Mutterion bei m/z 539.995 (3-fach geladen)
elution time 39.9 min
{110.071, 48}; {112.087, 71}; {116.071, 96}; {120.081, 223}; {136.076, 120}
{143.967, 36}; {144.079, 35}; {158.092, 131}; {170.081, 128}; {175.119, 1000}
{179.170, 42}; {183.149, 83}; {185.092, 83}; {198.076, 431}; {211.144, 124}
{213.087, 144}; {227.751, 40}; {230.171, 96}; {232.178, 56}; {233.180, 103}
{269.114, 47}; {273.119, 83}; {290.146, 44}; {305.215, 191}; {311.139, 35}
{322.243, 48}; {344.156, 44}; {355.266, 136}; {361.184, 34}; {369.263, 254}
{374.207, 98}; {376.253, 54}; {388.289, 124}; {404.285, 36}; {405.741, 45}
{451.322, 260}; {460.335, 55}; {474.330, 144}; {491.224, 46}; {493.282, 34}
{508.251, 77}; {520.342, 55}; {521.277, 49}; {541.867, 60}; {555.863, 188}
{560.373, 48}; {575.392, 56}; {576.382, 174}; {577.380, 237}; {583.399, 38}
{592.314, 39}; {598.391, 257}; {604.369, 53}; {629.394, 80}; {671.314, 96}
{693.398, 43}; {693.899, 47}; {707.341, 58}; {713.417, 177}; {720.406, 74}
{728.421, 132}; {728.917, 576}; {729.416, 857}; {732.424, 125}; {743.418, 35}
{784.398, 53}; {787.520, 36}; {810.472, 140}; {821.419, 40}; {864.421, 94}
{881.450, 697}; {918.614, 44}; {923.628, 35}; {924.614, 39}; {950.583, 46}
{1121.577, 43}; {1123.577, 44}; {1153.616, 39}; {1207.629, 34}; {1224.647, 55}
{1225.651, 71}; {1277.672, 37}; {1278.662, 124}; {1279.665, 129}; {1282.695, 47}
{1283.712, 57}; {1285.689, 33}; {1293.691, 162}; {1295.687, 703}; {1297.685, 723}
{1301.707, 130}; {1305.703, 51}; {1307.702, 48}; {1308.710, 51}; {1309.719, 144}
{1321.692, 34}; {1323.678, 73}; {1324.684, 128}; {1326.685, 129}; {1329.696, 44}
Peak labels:
112.087 → immonium R-NH3
120.081 → immonium F
136.076 → immonium Y
158.092 → y(1)-NH3+
175.119 → y(1)+
273.119 → y(2)-NH3+
290.146 → y(2)+
305.215 → cleaved tag
344.156 → y(3)-NH3+
361.184 → y(3)+
369.263 → b(1)++
374.207 → int. PLY
474.330 → b(3)++
491.224 → y(4)-NH3+
508.251 → y(4)+
521.277 → int. PLYF
555.863 → b(4)++
592.314 → int. PLYFA
629.394 → b(5)++
671.314 → y(5)+
707.341 → int. PLYFAD
713.417 → b(7)-H2O++
784.398 → y(6)+
864.421 → y(7)-NH3+
881.450 → y(7)+
Likeliest peptide: [TMTpro]-K[TMTpro]PLYFADR 99%
PTMs: a TMTpro tag on the N-terminus and a TMTpro tag on K1
Elemental formula: C64[13C]14H122N14[15N]4O18
Calculated mass: 1616.9536 Da
Matched intensity: 32%
Bond coverage: 7 of 7
Organism: Homo sapiens
Observed mass: 1616.963 Da
Termini: one end was not made by the enzyme

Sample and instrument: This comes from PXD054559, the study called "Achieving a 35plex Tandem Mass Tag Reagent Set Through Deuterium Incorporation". Species: Homo sapiens. Recorded for this sample: material: cells. The proteins underwent trypsin digestion. Dissociation method: HCD.